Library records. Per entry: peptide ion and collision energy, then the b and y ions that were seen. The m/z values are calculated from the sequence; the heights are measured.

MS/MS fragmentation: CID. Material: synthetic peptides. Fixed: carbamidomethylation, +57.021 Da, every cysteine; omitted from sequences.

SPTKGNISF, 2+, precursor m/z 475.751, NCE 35
```text
698.383 : 1000 <b7>
785.415 : 930 <b8>
253.118 : 780 <y2>
393.211 : 700 <b8++>
166.086 : 530 <y1>
432.235 : 260 <y8++>
766.409 : 220 <y7>
185.092 : 130 <b2>
414.235 : 100 <b4>
585.299 : 100 <b6>
349.695 : 70 <b7++>
366.202 : 60 <y3>
383.708 : 50 <y7++>
537.267 : 50 <y5>
665.362 : 50 <y6>
286.140 : 30 <b3>
```

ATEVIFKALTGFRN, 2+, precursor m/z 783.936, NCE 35
```text
1053.584 : 1000 <y9>
707.383 : 600 <y6>
906.516 : 590 <y8>
717.909 : 520 <b13++>
594.299 : 440 <y5>
1166.668 : 380 <y10>
860.488 : 370 <b8>
748.417 : 350 <y13++>
973.572 : 320 <b9>
401.203 : 310 <b4>
633.372 : 310 <y11++>
493.252 : 270 <y4>
778.421 : 270 <y7>
661.356 : 170 <b6>
514.287 : 150 <b5>
697.893 : 150 <y12++>
583.838 : 140 <y10++>
1074.619 : 140 <b10>
302.135 : 100 <b3>
436.230 : 70 <y3>
1265.736 : 70 <y11>
527.296 : 60 <y9++>
453.761 : 50 <y8++>
1394.779 : 40 <y12>
639.858 : 30 <b12++>
789.451 : 30 <b7>
1278.709 : 30 <b12>
289.162 : 20 <y2>
389.714 : 20 <y7++>
430.747 : 20 <b8++>
1131.641 : 20 <b11>
395.229 : 10 <b7++>
487.289 : 10 <b9++>
```

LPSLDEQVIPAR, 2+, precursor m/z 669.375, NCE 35
```text
343.209 : 1000 <y3>
612.833 : 950 <y11++>
995.541 : 480 <b9>
456.293 : 460 <y4>
927.489 : 370 <y8>
1127.605 : 370 <y10>
882.457 : 320 <b8>
812.462 : 280 <y7>
555.361 : 260 <y5>
683.420 : 190 <y6>
526.287 : 160 <b5>
564.306 : 150 <y10++>
655.330 : 130 <b6>
1040.573 : 130 <y9>
298.176 : 90 <b3>
783.388 : 70 <b7>
211.144 : 50 <b2>
411.260 : 30 <b4>
520.790 : 30 <y9++>
1163.631 : 30 <b11>
1224.658 : 30 <y11>
246.156 : 20 <y2>
342.214 : 20 <y6++>
1092.594 : 20 <b10>
406.735 : 10 <y7++>
464.248 : 10 <y8++>
```

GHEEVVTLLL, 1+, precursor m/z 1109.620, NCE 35
```text
978.525 : 1000 <b9>
865.441 : 620 <b8>
651.310 : 90 <b6>
752.357 : 60 <b7>
552.241 : 40 <b5>
```

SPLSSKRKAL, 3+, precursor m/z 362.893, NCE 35
```text
451.793 : 1000 <y8++>
395.251 : 308 <y7++>
500.319 : 292 <y9++>
487.335 : 277 <y4>
185.092 : 108 <b2>
351.735 : 108 <y6++>
442.769 : 92 <b8++>
478.288 : 46 <b9++>
298.176 : 31 <b3>
```

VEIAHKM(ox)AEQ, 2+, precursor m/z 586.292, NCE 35
```text
472.237 : 1000 <y8++>
513.258 : 870 <b9++>
759.345 : 630 <y6>
1025.508 : 560 <b9>
830.383 : 470 <y7>
229.118 : 420 <b2>
622.286 : 360 <y5>
550.298 : 250 <b5>
342.202 : 200 <b3>
896.466 : 190 <b8>
415.695 : 180 <y7++>
943.467 : 180 <y8>
536.758 : 150 <y9++>
380.176 : 130 <y6++>
678.393 : 130 <b6>
413.239 : 120 <b4>
494.192 : 70 <y4>
825.429 : 70 <b7>
448.737 : 40 <b8++>
276.119 : 30 <y2>
347.156 : 30 <y3>
```

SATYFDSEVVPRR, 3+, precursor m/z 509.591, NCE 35
```text
685.283 : 1000 <b6>
634.325 : 725 <y10++>
552.793 : 525 <y9++>
479.259 : 125 <y8++>
421.746 : 100 <y7++>
423.187 : 100 <b4>
159.076 : 75 <b2>
260.124 : 50 <b3>
```

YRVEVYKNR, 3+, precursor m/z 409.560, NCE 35
```text
548.283 : 1000 <b4>
417.257 : 870 <y3>
340.198 : 830 <y5++>
647.351 : 730 <b5>
580.320 : 660 <y4>
289.162 : 620 <y2>
290.664 : 460 <y4++>
810.414 : 200 <b6>
175.119 : 120 <y1>
274.645 : 120 <b4++>
454.253 : 100 <y7++>
320.172 : 90 <b2>
419.240 : 80 <b3>
526.780 : 70 <b8++>
209.132 : 60 <y3++>
679.389 : 60 <y5>
324.179 : 30 <b5++>
469.758 : 20 <b7++>
532.304 : 20 <y8++>
938.509 : 10 <b7>
```

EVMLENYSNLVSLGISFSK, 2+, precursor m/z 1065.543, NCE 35
```text
838.467 : 1000 <y8>
638.351 : 540 <y6>
1292.619 : 360 <b11>
1251.694 : 340 <y12>
937.535 : 330 <y9>
468.245 : 280 <y4>
751.435 : 170 <y7>
1528.801 : 170 <y14>
1164.662 : 150 <y11>
1193.551 : 130 <b10>
1492.735 : 130 <b13>
951.487 : 120 <y17++>
1414.758 : 110 <y13>
1662.841 : 110 <b15>
1050.619 : 100 <y10>
879.392 : 90 <b7>
885.967 : 70 <y16++>
1657.843 : 70 <y15>
469.271 : 60 <y9++>
966.424 : 60 <b8>
1379.651 : 60 <b12>
381.213 : 50 <y3>
581.329 : 50 <y5>
602.285 : 40 <b5>
1549.757 : 40 <b14>
473.243 : 20 <b4>
716.328 : 20 <b6>
829.425 : 20 <y15++>
1749.873 : 20 <b16>
1001.022 : 10 <y18++>
1080.467 : 10 <b9>
1770.927 : 10 <y16>
1983.973 : 10 <b18>
```

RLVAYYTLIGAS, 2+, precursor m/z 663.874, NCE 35
```text
611.353 : 1000 <b11++>
575.835 : 960 <b10++>
547.324 : 250 <b9++>
1093.641 : 250 <b9>
980.556 : 240 <b8>
490.782 : 140 <b8++>
603.361 : 110 <b5>
561.324 : 100 <y6>
724.388 : 60 <y7>
766.425 : 60 <b6>
867.472 : 60 <b7>
1150.662 : 60 <b10>
347.193 : 50 <y4>
234.108 : 20 <y3>
369.261 : 20 <b3>
440.298 : 20 <b4>
460.277 : 20 <y5>
434.240 : 10 <b7++>
887.451 : 10 <y8>
958.488 : 10 <y9>
```

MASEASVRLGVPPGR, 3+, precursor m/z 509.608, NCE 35
```text
662.870 : 1000 <y13++>
426.246 : 610 <y4>
698.389 : 570 <y14++>
551.290 : 440 <b11++>
519.314 : 290 <y10++>
554.833 : 260 <y11++>
619.354 : 220 <y12++>
203.085 : 170 <b2>
213.627 : 130 <y4++>
501.755 : 130 <b10++>
490.197 : 120 <b5>
473.245 : 110 <b9++>
175.119 : 100 <y1>
416.703 : 100 <b8++>
475.798 : 90 <y9++>
582.336 : 80 <y6>
525.314 : 60 <y5>
290.117 : 50 <b3>
329.193 : 50 <y3>
419.159 : 50 <b4>
695.420 : 50 <y7>
599.816 : 40 <b12++>
1002.504 : 40 <b10>
577.229 : 30 <b6>
1101.572 : 30 <b11>
263.161 : 20 <y5++>
648.342 : 20 <b13++>
676.297 : 20 <b7>
291.672 : 10 <y6++>
```

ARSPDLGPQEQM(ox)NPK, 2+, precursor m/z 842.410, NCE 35
```text
527.257 : 1000 <b5>
1157.562 : 640 <y10>
1051.517 : 370 <b10>
1440.654 : 240 <b13>
640.341 : 230 <b6>
697.363 : 220 <b7>
794.416 : 180 <b8>
1044.478 : 180 <y9>
922.474 : 150 <b9>
1179.575 : 110 <b11>
633.302 : 100 <y5>
762.345 : 90 <y6>
987.456 : 90 <y8>
1326.611 : 90 <b12>
1456.674 : 90 <y13>
720.830 : 80 <b13++>
358.208 : 70 <y3>
806.891 : 60 <y14++>
315.178 : 50 <b3>
244.166 : 40 <y2>
685.324 : 40 <y12++>
728.840 : 40 <y13++>
1369.642 : 40 <y12>
505.244 : 30 <y4>
579.285 : 20 <y10++>
663.809 : 20 <b12++>
1272.589 : 20 <y11>
```

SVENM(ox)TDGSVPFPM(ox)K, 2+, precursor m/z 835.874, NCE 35
```text
635.322 : 1000 <y5>
391.201 : 290 <y3>
1036.425 : 240 <b10>
1280.546 : 170 <b12>
734.391 : 100 <y6>
742.823 : 100 <y13++>
1094.519 : 90 <y10>
878.444 : 80 <y8>
678.276 : 70 <b6>
793.303 : 60 <b7>
993.471 : 50 <y9>
937.357 : 30 <b9>
538.269 : 20 <y4>
577.229 : 20 <b5>
821.423 : 20 <y7>
850.325 : 20 <b8>
1241.554 : 20 <y11>
1355.597 : 20 <y12>
1524.635 : 20 <b14>
```